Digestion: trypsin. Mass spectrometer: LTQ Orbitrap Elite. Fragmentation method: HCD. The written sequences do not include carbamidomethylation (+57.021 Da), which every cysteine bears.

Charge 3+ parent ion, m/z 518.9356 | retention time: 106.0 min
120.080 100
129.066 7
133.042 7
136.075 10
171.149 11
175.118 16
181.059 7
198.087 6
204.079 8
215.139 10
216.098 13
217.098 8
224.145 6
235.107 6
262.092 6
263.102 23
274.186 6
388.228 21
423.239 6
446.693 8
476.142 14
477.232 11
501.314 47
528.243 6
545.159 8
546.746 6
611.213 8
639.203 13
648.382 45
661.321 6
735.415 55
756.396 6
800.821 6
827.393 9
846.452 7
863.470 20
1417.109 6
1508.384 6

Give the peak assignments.
120.08 -> imm F, 735.42 -> y6, 501.31 -> y4, 648.38 -> y5, 263.10 -> b2, 388.23 -> y3, 863.47 -> y7, 175.12 -> y1, 216.10 -> int SQ, 477.23 -> b4, 215.14 -> int LT, 846.45 -> y7-NH3, 198.09 -> int SQ-H2O, 235.11 -> a2, 274.19 -> y2

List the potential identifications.
  FDLTSQQSFLNVR 99%